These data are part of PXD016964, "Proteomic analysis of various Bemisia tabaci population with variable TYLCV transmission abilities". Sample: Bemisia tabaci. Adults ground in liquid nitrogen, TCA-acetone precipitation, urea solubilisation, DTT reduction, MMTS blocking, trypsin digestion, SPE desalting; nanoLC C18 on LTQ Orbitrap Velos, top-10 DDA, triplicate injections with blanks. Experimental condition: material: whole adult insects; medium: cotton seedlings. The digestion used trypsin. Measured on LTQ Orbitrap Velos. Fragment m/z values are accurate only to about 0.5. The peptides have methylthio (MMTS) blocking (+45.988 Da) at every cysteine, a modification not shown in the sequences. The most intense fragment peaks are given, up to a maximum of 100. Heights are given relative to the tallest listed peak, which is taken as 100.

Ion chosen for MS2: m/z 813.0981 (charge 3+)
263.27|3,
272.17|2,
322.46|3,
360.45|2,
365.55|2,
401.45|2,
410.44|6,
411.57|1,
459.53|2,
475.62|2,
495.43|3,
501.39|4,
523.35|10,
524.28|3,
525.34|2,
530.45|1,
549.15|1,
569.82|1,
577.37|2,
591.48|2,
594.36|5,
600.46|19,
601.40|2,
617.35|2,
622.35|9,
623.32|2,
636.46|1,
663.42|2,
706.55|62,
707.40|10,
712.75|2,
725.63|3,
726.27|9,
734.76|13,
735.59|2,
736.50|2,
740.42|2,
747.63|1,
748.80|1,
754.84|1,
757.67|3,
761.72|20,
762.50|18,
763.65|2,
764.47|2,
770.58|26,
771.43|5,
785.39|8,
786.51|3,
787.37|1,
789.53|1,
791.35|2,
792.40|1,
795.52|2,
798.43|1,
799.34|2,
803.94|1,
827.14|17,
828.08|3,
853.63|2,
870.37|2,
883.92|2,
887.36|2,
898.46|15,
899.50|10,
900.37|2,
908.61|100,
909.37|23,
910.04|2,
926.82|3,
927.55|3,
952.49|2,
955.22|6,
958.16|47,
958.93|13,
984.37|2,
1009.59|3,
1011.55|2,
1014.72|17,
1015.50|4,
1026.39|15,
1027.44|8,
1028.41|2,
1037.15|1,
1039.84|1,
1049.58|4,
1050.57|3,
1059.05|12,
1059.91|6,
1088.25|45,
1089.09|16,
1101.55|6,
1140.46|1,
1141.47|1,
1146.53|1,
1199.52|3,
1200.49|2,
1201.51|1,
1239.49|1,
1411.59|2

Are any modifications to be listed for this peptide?
Nope.

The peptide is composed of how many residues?
The peptide is 20 residues long.

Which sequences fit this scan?
YVFLVYLQPDPTPIKFDEPR (very strong, 99%)

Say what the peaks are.
501.39 → y8(2+)
1199.52 → y10
600.46 → y10(2+)
706.55 → y12(2+)
770.58 → y13(2+)
827.14 → y14(2+)
908.61 → y15(2+)
958.16 → y16(2+)
1014.72 → y17(2+)
1088.25 → y18(2+)
523.35 → b4
622.35 → b5
785.39 → b6
898.46 → b7
1009.59 → b8-17
594.36 → a5
524.28 → b4 isotope
623.32 → b5 isotope
786.51 → b6 isotope
899.50 → b7 isotope
1200.49 → y10 isotope

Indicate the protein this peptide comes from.
Phosphatidylethanolamine-binding protein (BEMITA_LOCUS6521, A0A9P0AAB4), residues 65 to 84.

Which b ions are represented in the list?
b4, b5, b6 and b7.

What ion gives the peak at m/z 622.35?
The peak at m/z 622.35 belongs to b5, i.e. the first 5 residues (YVFLV), charge 1+.